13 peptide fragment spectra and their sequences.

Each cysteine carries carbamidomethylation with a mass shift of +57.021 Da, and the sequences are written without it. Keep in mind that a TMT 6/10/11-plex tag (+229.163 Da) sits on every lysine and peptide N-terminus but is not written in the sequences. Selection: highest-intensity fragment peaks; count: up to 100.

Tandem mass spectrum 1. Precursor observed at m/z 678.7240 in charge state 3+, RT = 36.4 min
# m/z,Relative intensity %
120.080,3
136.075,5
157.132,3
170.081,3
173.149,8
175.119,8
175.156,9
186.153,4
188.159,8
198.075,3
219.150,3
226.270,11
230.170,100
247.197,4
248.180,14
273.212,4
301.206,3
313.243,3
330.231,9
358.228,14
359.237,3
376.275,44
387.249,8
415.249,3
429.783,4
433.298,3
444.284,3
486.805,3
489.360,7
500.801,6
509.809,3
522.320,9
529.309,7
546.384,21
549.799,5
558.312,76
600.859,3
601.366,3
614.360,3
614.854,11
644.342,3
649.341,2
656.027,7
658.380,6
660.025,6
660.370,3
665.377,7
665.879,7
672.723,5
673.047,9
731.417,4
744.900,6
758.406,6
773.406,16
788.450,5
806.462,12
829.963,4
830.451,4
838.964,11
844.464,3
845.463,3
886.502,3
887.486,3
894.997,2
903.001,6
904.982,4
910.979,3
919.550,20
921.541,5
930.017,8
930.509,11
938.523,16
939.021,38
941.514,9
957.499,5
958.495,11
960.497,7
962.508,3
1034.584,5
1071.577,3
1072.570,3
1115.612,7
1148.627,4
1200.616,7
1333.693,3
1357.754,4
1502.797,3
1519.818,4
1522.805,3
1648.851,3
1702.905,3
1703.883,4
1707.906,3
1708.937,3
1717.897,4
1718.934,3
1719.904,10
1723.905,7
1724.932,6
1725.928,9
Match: QGNKNDLEMGIK
Confidence: 99%
Monoisotopic mass: 2033.1548 Da
Identified fragments: 230.170: intact tag, 330.231: a1, 358.228: b1, 376.275: y1, 387.249: a2, 415.249: b2, 489.360: y2, 500.801: b5^2, 546.384: y3, 549.799: b6-NH3^2, 558.312: b6^2, 614.854: b7^2, 672.723: precursor-H2O^3, 673.047: precursor-NH3^3, 744.900: b9^2, 773.406: b10^2, 788.450: y5-H2O, 806.462: y5, 829.963: b11^2, 830.451: y11-NH3^2, 838.964: y11^2, 919.550: y6, 1034.584: y7, 1115.612: b6, 1148.627: y8, 1357.754: b8

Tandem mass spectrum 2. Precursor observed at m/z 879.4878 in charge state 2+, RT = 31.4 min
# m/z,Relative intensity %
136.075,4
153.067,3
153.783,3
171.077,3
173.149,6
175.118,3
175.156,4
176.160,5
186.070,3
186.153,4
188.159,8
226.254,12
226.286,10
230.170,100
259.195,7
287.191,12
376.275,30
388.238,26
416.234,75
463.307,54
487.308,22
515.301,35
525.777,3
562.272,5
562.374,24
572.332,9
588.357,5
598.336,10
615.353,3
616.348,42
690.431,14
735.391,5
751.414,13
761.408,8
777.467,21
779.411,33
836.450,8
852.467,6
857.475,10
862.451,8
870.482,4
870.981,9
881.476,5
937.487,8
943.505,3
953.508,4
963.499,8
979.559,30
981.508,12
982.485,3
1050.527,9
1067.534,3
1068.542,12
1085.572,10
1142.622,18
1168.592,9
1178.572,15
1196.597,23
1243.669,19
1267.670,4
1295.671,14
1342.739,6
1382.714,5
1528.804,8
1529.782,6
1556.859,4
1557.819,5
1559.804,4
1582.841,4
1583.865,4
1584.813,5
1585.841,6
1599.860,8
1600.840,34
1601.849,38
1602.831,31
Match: GEVTYTTSQVSK
Confidence: 99%
Monoisotopic mass: 1756.9613 Da
Identified fragments: 136.075: immonium Y, 230.170: intact tag, 259.195: a1, 287.191: b1, 376.275: y1, 388.238: a2, 416.234: b2, 463.307: y2, 487.308: a3, 515.301: b3, 562.374: y3, 588.357: a4, 598.336: b4-H2O, 616.348: b4, 690.431: y4, 751.414: a5, 761.408: b5-H2O, 777.467: y5, 779.411: b5, 862.451: b6-H2O, 870.482: precursor-H2O^2, 870.981: precursor-NH3^2, 953.508: a7, 963.499: b7-H2O, 979.559: y7, 981.508: b7, 1050.527: b8-H2O, 1068.542: b8, 1142.622: y8, 1196.597: b9, 1243.669: y9, 1267.670: a10, 1295.671: b10, 1342.739: y10

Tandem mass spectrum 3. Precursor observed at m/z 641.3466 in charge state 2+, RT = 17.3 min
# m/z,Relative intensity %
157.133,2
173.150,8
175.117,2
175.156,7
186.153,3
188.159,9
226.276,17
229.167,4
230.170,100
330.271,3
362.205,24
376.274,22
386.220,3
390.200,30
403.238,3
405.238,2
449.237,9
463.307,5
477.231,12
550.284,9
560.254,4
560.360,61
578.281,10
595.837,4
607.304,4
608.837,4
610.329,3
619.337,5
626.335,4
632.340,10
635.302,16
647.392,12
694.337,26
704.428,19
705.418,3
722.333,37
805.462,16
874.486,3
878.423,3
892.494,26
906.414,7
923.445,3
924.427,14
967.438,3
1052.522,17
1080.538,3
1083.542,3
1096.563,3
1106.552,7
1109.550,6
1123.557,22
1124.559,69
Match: CSTGSPSK
Confidence: 99%
Monoisotopic mass: 1280.6800 Da
Identified fragments: 230.170: intact tag, 362.205: a1, 376.274: y1, 390.200: b1, 403.238: y6^2, 449.237: a2, 463.307: y2, 477.231: b2, 550.284: a3, 560.360: y3, 578.281: b3, 607.304: a4, 632.340: precursor-H2O^2, 635.302: b4, 647.392: y4, 694.337: a5, 722.333: b5, 805.462: y6, 874.486: y7-H2O, 878.423: a7, 892.494: y7, 906.414: b7

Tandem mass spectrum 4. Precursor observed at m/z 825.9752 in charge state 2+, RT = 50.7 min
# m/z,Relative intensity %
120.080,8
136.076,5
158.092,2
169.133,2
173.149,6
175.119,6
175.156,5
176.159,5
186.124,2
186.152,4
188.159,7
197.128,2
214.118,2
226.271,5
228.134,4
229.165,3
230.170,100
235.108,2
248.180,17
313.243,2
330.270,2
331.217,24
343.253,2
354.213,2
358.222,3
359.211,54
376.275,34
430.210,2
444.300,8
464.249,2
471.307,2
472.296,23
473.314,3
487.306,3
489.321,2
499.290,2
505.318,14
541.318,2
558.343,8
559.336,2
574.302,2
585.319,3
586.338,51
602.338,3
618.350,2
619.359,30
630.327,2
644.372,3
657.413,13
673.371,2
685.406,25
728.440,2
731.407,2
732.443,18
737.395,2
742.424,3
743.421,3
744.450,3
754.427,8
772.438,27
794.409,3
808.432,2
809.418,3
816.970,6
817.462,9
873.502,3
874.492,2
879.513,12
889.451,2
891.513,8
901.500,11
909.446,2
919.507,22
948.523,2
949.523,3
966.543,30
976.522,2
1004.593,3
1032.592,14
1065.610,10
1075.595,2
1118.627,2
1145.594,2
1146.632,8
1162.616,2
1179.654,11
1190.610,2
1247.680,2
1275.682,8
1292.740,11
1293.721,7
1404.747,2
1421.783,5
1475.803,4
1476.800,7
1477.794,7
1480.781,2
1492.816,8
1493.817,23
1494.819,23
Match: ELNVSFINEK
Confidence: 99%
Monoisotopic mass: 1649.9394 Da
Identified fragments: 120.080: immonium F, 186.124: int(NV-CO), 214.118: int(NV), 228.134: int(LN), 230.170: intact tag, 235.108: int(SF), 331.217: a1, 359.211: b1, 376.275: y1, 444.300: a2, 472.296: b2, 487.306: y2-H2O, 505.318: y2, 558.343: a3, 586.338: b3, 602.338: y3-NH3, 619.359: y3, 657.413: a4, 685.406: b4, 732.443: y4, 754.427: b5-H2O, 772.438: b5, 816.970: precursor-H2O^2, 817.462: precursor-NH3^2, 879.513: y5, 891.513: a6, 901.500: b6-H2O, 919.507: b6, 949.523: y6-NH3, 966.543: y6, 1004.593: a7, 1032.592: b7, 1065.610: y7, 1146.632: b8, 1179.654: y8, 1247.680: a9, 1275.682: b9, 1292.740: y9

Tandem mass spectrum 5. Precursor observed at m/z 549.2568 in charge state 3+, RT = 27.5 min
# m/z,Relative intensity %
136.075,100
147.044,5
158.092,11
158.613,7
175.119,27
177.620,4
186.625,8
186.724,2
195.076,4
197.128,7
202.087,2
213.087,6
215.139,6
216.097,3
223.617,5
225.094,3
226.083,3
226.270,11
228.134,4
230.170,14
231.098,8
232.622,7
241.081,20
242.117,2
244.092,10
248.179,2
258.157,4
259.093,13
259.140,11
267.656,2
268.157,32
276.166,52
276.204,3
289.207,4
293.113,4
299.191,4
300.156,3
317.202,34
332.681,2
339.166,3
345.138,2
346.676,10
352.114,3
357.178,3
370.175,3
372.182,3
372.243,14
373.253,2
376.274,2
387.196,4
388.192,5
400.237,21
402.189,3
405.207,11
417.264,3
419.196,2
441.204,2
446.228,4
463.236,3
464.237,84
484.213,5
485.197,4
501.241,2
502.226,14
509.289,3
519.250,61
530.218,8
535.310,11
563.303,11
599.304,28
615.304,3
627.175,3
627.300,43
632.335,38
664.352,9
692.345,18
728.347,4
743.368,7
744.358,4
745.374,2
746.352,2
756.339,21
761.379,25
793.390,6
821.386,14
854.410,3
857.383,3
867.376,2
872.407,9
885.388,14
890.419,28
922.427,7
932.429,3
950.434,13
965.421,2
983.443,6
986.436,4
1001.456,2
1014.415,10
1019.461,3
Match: SM(ox)YEEEINETR
Confidence: 99%
Monoisotopic mass: 1644.7504 Da
Identified fragments: 136.075: immonium Y, 158.092: y1-NH3, 175.119: y1, 213.087: int(ET-H2O), 216.097: int(NE-CO), 226.083: int(NE-H2O), 228.134: int(IN), 230.170: intact tag, 231.098: int(ET), 241.081: int(EE-H2O), 244.092: int(NE), 258.157: y2-H2O, 259.093: int(EE), 259.140: y2-NH3, 276.166: y2, 289.207: a1, 293.113: int(YE), 317.202: b1, 339.166: int(EIN-H2O), 345.138: int(NET), 357.178: int(EIN), 387.196: y3-H2O, 400.237: b2-CH4SO, 405.207: y3, 446.228: b2-H2O, 464.237: b2, 501.241: y4-H2O, 502.226: y4-NH3, 519.250: y4, 563.303: b3-CH4SO, 599.304: a3, 615.304: y5-NH3, 627.300: b3, 632.335: y5, 692.345: b4-CH4SO, 728.347: a4, 743.368: y6-H2O, 756.339: b4, 761.379: y6, 821.386: b5-CH4SO, 867.376: b5-H2O, 872.407: y7-H2O, 885.388: b5, 890.419: y7, 950.434: b6-CH4SO, 1001.456: y8-H2O, 1019.461: y8

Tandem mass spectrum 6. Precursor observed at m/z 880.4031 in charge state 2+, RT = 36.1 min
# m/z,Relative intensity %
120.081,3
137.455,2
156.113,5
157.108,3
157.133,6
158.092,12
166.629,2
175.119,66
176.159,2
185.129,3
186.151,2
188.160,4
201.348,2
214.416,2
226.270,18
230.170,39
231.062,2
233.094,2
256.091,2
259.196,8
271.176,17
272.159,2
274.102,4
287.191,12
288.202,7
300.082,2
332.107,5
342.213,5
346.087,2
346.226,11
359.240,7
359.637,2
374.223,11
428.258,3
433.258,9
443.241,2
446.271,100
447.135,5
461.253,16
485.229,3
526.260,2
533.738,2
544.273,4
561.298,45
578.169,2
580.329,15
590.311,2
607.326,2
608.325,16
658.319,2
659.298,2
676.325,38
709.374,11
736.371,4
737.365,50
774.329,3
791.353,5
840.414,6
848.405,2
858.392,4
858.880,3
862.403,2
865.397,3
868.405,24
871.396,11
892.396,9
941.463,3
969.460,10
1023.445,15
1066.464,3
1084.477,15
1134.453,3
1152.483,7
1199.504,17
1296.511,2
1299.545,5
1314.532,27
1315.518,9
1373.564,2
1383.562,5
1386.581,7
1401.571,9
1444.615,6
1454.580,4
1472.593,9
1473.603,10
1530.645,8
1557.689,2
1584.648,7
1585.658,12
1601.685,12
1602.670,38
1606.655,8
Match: GSSFEMTDDDSAIR
Confidence: 99%
Monoisotopic mass: 1758.7933 Da
Identified fragments: 120.081: immonium F, 157.108: y1-H2O, 157.133: int(AI-CO), 158.092: y1-NH3, 175.119: y1, 185.129: int(AI), 230.170: intact tag, 231.062: int(DD), 233.094: int(MT), 256.091: int(DSA-H2O), 259.196: a1, 271.176: y2-NH3, 272.159: int(SAI), 274.102: int(DSA), 287.191: b1, 288.202: y2, 332.107: int(TDD), 342.213: y3-NH3, 346.087: int(DDD), 346.226: a2, 359.240: y3, 374.223: b2, 428.258: y4-H2O, 433.258: a3, 443.241: b3-H2O, 446.271: y4, 447.135: int(TDDD), 461.253: b3, 544.273: y5-NH3, 561.298: y5, 580.329: a4, 590.311: b4-H2O, 608.325: b4, 658.319: y6-H2O, 659.298: y6-NH3, 676.325: y6, 709.374: a5, 737.365: b5, 774.329: y7-NH3, 791.353: y7, 840.414: a6, 868.405: b6, 871.396: precursor-H2O^2, 892.396: y8, 941.463: a7, 969.460: b7, 1023.445: y9, 1066.464: b8-H2O, 1084.477: b8, 1152.483: y10, 1199.504: b9, 1296.511: b10-H2O, 1299.545: y11, 1314.532: b10, 1373.564: a11, 1383.562: b11-H2O, 1386.581: y12, 1401.571: b11, 1444.615: a12, 1454.580: b12-H2O, 1472.593: b12, 1473.603: y13

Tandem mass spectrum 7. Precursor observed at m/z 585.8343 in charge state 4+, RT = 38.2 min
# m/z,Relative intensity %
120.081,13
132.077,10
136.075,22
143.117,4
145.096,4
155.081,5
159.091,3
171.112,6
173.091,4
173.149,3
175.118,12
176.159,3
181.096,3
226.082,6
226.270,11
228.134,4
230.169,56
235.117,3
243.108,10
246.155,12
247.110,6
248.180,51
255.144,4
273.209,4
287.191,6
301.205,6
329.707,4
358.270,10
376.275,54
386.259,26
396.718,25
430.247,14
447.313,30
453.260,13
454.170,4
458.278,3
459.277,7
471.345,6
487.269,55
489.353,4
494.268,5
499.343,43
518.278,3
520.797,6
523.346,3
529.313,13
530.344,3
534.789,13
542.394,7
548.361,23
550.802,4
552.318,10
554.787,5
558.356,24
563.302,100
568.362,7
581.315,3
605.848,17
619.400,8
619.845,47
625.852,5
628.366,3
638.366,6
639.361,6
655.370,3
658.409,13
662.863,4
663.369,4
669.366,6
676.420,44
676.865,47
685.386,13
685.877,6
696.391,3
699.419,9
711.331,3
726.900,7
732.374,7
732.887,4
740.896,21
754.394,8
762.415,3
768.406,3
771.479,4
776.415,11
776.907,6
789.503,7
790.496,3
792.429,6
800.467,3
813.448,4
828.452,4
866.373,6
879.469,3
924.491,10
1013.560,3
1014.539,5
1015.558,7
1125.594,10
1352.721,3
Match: RPHGDIYGINQALGATAK
Confidence: 99%
Monoisotopic mass: 2339.3116 Da
Identified fragments: 136.075: immonium Y, 143.117: int(GI-CO), 145.096: int(AT-CO), 155.081: int(AT-H2O), 171.112: int(GI), 173.091: int(AT), 228.134: int(IN), 230.169: intact tag, 235.117: int(PH), 243.108: int(NQ), 329.707: y5-H2O^2, 376.275: y1, 396.718: b5^2, 447.313: y2, 453.260: b6^2, 494.268: b11^3, 530.344: y3-H2O, 534.789: b7^2, 548.361: y3, 554.787: b8-NH3^2, 563.302: b8^2, 619.400: y4, 619.845: b9^2, 628.366: y11-NH3^2, 658.409: y5-H2O, 676.420: y5, 676.865: b10^2, 732.374: b11-NH3^2, 740.896: b11^2, 776.415: b12^2, 789.503: y6, 792.429: b5, 1125.594: b8, 1352.721: b10

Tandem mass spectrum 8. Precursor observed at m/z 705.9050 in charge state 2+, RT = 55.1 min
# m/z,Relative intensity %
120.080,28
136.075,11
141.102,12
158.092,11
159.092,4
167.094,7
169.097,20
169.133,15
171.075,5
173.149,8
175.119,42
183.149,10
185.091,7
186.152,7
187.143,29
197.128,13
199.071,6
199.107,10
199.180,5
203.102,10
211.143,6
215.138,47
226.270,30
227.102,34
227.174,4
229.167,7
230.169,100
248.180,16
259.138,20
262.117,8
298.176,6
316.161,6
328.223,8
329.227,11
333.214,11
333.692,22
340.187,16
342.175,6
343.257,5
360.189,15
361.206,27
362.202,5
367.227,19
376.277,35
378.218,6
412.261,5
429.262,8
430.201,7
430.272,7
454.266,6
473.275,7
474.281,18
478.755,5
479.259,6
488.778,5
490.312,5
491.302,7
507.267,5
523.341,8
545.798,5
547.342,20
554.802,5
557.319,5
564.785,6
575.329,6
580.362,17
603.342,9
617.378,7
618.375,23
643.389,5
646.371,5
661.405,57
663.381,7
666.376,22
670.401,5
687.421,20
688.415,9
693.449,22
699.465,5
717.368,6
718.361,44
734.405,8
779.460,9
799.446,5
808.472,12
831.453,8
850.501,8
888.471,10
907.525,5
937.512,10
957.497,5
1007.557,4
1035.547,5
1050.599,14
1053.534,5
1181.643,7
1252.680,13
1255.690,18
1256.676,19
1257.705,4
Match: MLEDLGFK
Confidence: 99%
Monoisotopic mass: 1409.7994 Da
Identified fragments: 120.080: immonium F, 230.169: intact tag, 333.214: a1, 361.206: b1, 376.277: y1, 523.341: y2, 580.362: y3, 603.342: b3, 693.449: y4, 718.361: b4, 808.472: y5, 831.453: b5, 888.471: b6, 937.512: y6, 1035.547: b7, 1050.599: y7

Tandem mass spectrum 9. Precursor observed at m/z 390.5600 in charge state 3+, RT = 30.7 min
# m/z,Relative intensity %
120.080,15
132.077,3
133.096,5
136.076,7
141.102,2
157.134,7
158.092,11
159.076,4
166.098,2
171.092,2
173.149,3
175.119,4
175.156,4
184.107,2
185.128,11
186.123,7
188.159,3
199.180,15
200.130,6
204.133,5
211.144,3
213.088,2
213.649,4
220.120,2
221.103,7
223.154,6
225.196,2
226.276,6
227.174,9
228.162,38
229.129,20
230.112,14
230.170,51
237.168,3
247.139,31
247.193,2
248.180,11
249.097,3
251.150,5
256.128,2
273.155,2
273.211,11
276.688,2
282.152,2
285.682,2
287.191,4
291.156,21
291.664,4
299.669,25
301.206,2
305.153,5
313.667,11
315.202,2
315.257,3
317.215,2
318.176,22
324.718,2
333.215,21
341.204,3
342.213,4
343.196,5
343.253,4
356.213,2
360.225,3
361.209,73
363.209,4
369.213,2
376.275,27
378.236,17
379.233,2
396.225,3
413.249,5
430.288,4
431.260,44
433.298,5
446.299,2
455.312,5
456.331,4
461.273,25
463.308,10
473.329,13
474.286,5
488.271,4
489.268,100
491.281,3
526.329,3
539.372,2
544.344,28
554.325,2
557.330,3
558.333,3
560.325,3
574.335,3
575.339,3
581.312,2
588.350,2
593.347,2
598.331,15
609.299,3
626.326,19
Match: AGSHDPK
Confidence: 90%
Monoisotopic mass: 1168.6606 Da
Identified fragments: 230.170: intact tag, 237.168: y2^2, 273.211: a1, 285.682: y3-H2O^2, 291.664: b4^2, 301.206: b1, 363.209: y4^2, 376.275: y1, 473.329: y2, 588.350: y3

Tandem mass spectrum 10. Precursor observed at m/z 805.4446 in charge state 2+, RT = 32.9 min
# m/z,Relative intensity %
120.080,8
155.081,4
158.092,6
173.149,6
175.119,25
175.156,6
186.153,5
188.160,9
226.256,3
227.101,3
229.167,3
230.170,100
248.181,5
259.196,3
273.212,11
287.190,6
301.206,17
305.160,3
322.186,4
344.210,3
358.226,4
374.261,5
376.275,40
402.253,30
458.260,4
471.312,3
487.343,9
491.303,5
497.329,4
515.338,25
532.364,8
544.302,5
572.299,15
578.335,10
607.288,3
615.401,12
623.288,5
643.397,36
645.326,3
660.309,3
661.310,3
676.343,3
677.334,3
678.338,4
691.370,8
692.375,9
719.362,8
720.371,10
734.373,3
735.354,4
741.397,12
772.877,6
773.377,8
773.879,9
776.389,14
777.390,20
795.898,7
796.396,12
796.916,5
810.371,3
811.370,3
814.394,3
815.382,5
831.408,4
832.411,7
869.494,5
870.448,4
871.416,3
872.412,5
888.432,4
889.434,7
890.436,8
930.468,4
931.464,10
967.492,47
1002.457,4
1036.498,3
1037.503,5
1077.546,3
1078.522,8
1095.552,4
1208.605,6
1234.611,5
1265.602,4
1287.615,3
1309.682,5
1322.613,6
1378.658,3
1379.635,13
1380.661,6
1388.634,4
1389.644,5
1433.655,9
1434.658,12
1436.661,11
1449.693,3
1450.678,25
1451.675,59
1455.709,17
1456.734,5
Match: ATLQPEYSDK
Confidence: 99%
Monoisotopic mass: 1608.8765 Da
Identified fragments: 230.170: intact tag, 273.212: a1, 301.206: b1, 374.261: a2, 376.275: y1, 402.253: b2, 487.343: a3, 491.303: y2, 497.329: b3-H2O, 515.338: b3, 578.335: y3, 615.401: a4, 643.397: b4, 741.397: y4, 869.494: b6, 870.448: y5, 967.492: y6, 1077.546: y7-H2O, 1078.522: y7-NH3, 1095.552: y7, 1234.611: b9, 1309.682: y9

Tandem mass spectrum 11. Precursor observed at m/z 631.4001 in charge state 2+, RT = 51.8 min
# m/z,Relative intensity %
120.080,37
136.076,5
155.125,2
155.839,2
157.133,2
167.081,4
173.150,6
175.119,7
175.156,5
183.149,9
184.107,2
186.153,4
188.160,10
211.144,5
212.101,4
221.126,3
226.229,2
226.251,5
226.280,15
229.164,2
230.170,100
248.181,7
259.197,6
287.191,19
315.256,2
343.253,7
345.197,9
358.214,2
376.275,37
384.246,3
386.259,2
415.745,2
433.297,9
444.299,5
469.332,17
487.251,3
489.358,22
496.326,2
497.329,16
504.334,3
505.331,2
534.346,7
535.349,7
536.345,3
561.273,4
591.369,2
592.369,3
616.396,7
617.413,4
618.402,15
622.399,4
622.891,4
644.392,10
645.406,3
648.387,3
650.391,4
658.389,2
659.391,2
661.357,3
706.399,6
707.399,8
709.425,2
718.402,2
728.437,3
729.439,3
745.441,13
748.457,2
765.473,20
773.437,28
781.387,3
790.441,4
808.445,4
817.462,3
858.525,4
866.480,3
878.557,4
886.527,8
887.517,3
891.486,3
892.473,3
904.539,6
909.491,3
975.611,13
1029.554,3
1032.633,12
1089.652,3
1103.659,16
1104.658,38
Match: GPIFELK
Confidence: 99%
Monoisotopic mass: 1260.7848 Da
Identified fragments: 120.080: immonium F, 230.170: intact tag, 259.197: a1, 287.191: b1, 358.214: int(PIF), 376.275: y1, 384.246: b2, 469.332: a3, 489.358: y2, 497.329: b3, 618.402: y3, 622.399: precursor-H2O^2, 622.891: precursor-NH3^2, 644.392: b4, 745.441: a5, 748.457: y4-NH3, 765.473: y4, 773.437: b5, 858.525: a6, 878.557: y5, 886.527: b6, 975.611: y6

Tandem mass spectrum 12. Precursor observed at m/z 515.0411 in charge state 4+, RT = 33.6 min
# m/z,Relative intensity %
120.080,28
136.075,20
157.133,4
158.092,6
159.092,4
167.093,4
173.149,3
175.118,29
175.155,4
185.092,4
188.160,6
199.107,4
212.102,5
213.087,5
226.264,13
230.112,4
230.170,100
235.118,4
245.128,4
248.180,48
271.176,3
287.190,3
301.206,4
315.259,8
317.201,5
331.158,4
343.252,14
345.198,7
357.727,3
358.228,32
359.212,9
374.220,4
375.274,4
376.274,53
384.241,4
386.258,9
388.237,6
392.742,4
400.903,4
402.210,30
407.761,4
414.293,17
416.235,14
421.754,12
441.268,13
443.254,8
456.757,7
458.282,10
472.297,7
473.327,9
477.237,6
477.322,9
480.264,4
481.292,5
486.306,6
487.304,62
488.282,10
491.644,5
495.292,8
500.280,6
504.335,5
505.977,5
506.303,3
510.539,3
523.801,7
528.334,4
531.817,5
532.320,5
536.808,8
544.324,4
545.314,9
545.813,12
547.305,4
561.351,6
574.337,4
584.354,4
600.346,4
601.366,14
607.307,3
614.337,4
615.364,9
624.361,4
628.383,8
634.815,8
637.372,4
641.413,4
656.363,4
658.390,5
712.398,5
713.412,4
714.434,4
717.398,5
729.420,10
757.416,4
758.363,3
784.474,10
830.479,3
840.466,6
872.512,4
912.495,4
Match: RNTIQFTHTQIEAIR
Confidence: 99%
Monoisotopic mass: 2056.1381 Da
Identified fragments: 120.080: immonium F, 158.092: y1-NH3, 175.118: y1, 230.170: intact tag, 271.176: y2-NH3, 357.727: b4^2, 421.754: b5^2, 488.282: y4, 495.292: b6^2, 510.539: precursor-H2O^4, 536.808: b7-H2O^2, 545.813: b7^2, 601.366: b3, 614.337: b8^2, 656.363: b9-NH3^2, 712.398: y6-NH3, 714.434: b4, 729.420: y6, 830.479: y7

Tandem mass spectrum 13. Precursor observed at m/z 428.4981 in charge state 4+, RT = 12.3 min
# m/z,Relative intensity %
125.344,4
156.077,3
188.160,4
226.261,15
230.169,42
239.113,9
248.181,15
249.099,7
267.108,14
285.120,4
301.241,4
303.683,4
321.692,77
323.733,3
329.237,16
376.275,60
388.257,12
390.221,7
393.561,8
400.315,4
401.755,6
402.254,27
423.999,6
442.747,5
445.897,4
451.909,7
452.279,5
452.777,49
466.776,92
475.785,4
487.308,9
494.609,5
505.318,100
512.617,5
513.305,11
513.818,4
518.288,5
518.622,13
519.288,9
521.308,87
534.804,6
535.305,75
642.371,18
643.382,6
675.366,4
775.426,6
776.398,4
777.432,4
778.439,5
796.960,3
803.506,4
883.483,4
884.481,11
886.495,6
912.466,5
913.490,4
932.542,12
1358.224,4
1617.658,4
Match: SKEEHHEK
Confidence: 99%
Monoisotopic mass: 1709.9669 Da
Identified fragments: 230.169: intact tag, 239.113: int(EH-CO), 249.099: int(EH-H2O), 267.108: int(EH), 321.692: y3^2, 376.275: y1, 390.221: y4^2, 402.254: b3^2, 423.999: precursor-H2O^4, 466.776: b4^2, 487.308: y2-H2O, 505.318: y2, 535.305: b5^2, 642.371: y3, 803.506: b3, 932.542: b4

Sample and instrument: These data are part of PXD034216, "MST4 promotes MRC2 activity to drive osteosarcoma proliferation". The biological source of the sample is Homo sapiens. Sample conditions: strain: SaOS-2; material: osteosarcoma cells; tmt mix: MST4 overexpression and empty vector control, three replicates each. Digestion protease: trypsin. Mass spectrometer Orbitrap Fusion, fragmentation HCD.